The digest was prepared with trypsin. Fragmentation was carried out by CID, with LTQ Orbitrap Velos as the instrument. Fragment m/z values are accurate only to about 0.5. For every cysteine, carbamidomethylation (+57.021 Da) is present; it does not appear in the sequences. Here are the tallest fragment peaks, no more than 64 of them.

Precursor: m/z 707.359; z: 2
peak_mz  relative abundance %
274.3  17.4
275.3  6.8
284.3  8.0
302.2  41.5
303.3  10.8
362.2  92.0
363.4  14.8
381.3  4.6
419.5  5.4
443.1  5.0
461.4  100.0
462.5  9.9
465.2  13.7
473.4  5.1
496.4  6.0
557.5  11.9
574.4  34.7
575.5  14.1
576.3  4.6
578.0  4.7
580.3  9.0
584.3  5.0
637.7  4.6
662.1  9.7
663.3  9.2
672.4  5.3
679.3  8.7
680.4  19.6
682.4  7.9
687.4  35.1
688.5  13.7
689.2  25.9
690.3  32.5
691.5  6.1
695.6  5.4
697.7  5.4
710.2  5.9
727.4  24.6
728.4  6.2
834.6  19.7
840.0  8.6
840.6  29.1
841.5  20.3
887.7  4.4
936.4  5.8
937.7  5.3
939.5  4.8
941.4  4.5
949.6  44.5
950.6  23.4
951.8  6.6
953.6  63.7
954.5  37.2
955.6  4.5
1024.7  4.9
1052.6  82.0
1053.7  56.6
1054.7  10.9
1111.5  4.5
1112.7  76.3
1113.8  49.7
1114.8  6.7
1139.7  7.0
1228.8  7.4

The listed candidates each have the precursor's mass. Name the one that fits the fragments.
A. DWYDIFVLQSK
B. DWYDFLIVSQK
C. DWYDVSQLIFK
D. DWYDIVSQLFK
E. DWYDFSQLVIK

Best fit: B
The number of matched b and y ions is 11 for A, 16 for B, 7 for C, 6 for D and 8 for E.

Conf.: 0.99
Ions assigned: 274.3 -> a2, 284.3 -> b2-H2O, 302.2 -> b2, 362.2 -> y3, 363.4 -> y3 13C, 461.4 -> y4, 462.5 -> y4 13C, 465.2 -> b3, 557.5 -> y5-NH3, 574.4 -> y5, 575.5 -> y5 13C, 580.3 -> b4, 687.4 -> y6, 688.5 -> y6 13C, 727.4 -> b5, 728.4 -> b5 13C, 834.6 -> y7, 949.6 -> y8, 950.6 -> y8 13C, 953.6 -> b7, 954.5 -> b7 13C, 1052.6 -> b8, 1053.7 -> b8 13C, 1112.7 -> y9, 1113.8 -> y9 13C, 1139.7 -> b9